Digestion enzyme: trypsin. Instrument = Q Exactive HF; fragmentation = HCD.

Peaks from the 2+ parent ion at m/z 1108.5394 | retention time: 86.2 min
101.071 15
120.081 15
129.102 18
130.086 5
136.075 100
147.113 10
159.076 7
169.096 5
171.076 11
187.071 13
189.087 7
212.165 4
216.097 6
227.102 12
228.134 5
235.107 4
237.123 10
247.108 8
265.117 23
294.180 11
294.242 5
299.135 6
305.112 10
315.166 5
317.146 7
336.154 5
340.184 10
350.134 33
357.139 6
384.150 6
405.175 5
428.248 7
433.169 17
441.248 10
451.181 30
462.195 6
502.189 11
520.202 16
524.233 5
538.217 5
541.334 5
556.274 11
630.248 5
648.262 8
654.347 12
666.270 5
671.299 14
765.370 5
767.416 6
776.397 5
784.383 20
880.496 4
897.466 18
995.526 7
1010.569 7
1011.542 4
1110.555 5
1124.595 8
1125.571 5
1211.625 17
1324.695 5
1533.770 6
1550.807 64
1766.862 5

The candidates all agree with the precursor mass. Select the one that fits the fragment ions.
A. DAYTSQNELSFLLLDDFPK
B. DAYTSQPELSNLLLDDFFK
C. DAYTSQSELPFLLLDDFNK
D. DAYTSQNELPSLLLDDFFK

Select B (DAYTSQPELSNLLLDDFFK). Looking at matched b and y ions, we get 7 for A, 16 for B, 8 for C and 14 for D.

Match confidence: 0.99
Ions assigned:
imm. Q	101.07
imm. F	120.08
y1-H2O	129.10
y1-NH3	130.09
imm. Y	136.08
y1	147.11
a2	159.08
internal TS-H2O	171.08
b2	187.07
internal TS	189.09
internal SQ	216.10
internal PE	227.10
internal NL	228.13
internal AY	235.11
internal YT-CO	237.12
internal YT-H2O	247.11
internal YT	265.12
y2	294.18
internal TSQ-H2O	299.14
internal LSN	315.17
internal TSQ	317.15
internal AYT	336.15
internal PEL	340.18
b3	350.13
internal LSNL	428.25
b4-H2O	433.17
y3	441.25
b4	451.18
b5-H2O	520.20
b5	538.22
y4	556.27
b6-H2O	648.26
y11-NH3^2	654.35
b6	666.27
y5	671.30
y6	784.38
y7	897.47
y9	1124.60
y10	1211.63
y11	1324.70
y13-NH3	1533.77
y13	1550.81